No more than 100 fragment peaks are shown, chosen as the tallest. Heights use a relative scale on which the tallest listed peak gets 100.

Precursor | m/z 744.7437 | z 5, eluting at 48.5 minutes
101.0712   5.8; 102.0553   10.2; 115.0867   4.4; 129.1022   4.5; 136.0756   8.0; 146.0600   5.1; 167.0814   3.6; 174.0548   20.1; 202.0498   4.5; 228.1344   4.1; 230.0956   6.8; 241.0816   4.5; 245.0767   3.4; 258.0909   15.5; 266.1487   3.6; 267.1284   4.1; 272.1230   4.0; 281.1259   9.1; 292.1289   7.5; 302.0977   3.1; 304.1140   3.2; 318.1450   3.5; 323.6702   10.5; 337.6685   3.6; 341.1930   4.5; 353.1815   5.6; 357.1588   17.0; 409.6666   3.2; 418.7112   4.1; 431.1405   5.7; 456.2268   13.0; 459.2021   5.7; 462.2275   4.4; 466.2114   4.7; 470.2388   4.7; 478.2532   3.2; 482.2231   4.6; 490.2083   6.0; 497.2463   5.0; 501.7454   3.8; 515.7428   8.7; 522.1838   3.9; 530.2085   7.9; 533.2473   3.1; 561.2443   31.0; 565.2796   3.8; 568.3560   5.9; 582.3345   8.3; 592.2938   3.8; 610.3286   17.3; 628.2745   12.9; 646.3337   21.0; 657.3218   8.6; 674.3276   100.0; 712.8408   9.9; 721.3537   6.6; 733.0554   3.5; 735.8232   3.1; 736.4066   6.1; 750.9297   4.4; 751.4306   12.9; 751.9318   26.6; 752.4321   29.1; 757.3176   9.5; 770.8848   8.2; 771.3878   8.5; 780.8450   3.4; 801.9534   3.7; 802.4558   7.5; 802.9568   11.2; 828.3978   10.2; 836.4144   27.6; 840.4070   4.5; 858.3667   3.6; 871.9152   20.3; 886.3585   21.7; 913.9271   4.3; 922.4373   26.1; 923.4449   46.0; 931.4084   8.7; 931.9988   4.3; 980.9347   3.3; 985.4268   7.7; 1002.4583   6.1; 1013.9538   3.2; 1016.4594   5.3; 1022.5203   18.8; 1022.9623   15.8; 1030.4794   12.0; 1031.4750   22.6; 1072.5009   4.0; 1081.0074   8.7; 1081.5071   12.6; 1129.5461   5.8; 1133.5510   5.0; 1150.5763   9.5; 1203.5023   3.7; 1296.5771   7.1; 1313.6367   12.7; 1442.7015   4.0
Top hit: GRM(ox)EAIPC(cam)VVGDEEVW(diox)TSDVQYQVSPFNHGHK
Conf.: 0.90
Formula: C160H239N45O54S2; Calculated mass: 3718.6780 Da; Precursor error: +1.1 ppm; Bonds covered: 22 of 31; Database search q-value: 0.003; Protein match: Delta-1-pyrroline-5-carboxylate dehydrogenase, mitochondrial (ALDH4A1, P30038); Species: Homo sapiens; Order not shown by the fragments: G1-E4, G11-E14, P26-F27, G30-K32
Peak annotations:
101.07 immonium Q
102.06 immonium E
129.10 y1-H2O
136.08 immonium Y
228.13 internal-VQ
230.10 internal-PC(cam)-CO
245.08 internal-DE
258.09 internal-PC(cam)
272.12 b5-H2O++
281.13 b5++
292.13 internal-QY
302.10 internal-GDE
304.11 internal-TSD
318.15 internal-VW(diox)
337.67 b6++
341.19 y3
357.16 internal-PC(cam)V
418.71 y7++
431.14 internal-GDEE
456.23 internal-PC(cam)VV
462.23 y8++
466.21 b8++
470.24 internal-IPC(cam)V
478.25 y4
490.21 b4
497.25 b5-CH4SO
515.74 b9++
522.18 internal-W(diox)TSD
533.25 a5
561.24 b5
565.28 b10++
592.29 y5
610.33 b6-CH4SO
628.27 internal-PC(cam)VVGD
646.33 a6
657.32 y11++
674.33 b6
712.84 y12-NH3++
721.35 y12++
770.88 y13++
771.39 b7
828.40 y14++
836.41 y7
871.92 y15++
913.93 y16-NH3++
922.44 y16++
923.44 y8
931.41 b8
1022.52 y9
1022.96 y17-NH3++
1030.48 b9
1031.48 y17++
1072.50 y18-NH3++
1081.01 y18++
1081.51 y18++ M+1
1129.55 b10
1133.55 y10-NH3
1150.58 y10
1313.64 y11

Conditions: Organism(s): Homo sapiens. Conditions of this sample: material: right atrium biopsy; clinical group: mitral valve regurgitation; fraction: 8. Proteolysis was carried out with trypsin. Acquisition details: instrument Q Exactive, fragmentation HCD.